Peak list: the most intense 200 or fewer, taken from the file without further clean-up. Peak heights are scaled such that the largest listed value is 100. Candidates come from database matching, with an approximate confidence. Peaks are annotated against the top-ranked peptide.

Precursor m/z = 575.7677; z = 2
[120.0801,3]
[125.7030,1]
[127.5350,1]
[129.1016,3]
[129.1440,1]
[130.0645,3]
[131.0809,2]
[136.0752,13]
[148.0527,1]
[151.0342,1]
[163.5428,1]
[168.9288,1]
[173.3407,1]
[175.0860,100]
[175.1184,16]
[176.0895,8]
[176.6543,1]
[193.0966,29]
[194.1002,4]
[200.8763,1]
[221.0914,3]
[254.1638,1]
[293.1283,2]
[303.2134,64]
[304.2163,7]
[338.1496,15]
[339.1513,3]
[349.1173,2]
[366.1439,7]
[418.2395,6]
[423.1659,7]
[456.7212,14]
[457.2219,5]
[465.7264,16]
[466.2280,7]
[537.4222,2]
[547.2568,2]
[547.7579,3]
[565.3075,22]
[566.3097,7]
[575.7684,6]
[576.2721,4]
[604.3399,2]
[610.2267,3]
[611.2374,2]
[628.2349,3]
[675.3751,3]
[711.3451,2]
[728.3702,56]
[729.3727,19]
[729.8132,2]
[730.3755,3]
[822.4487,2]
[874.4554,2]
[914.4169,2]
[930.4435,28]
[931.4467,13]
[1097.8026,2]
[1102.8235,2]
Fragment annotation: 120.0801 (imm(F)); 136.0752 (imm(Y)); 175.1184 (y1); 193.0966 (a2); 194.1002 (a2 M+1); 221.0914 (b2); 303.2134 (y2); 304.2163 (y2 M+1); 338.1496 (int. YW[Oxidation]-CO); 339.1513 (int. YW[Oxidation]-CO M+1); 366.1439 (int. YW[Oxidation]); 418.2395 (y3); 423.1659 (b3); 456.7212 (y6-H2O++); 457.2219 (y6-H2O++ M+1); 465.7264 (y6++); 466.2280 (y6++ M+1); 547.2568 (y7++); 547.7579 (y7++ M+1); 565.3075 (y4); 566.3097 (y4 M+1); 575.7684 (precursor++); 576.2721 (precursor++ M+1); 628.2349 (int. W[Oxidation]YFD); 711.3451 (y5-NH3); 728.3702 (y5); 729.3727 (y5 M+1); 730.3755 (y5 M+2); 930.4435 (y6); 931.4467 (y6 M+1)
Match: GYW[Oxidation]YFDKR - 0.90
PTMs: oxidation on W3
Error: -3.0 ppm
Share of listed intensity explained: 71%
Backbone bonds with an ion: 7 of 7
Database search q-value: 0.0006
Observed mass: 1149.521 Da

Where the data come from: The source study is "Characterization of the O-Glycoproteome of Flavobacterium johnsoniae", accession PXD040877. Sample: Flavobacterium johnsoniae UW101. The sample: strain: UW101; extract: SDS-PAGE gel bands, trypsin digest. Digestion: trypsin. Measurements were performed with Orbitrap Fusion Lumos as the instrument.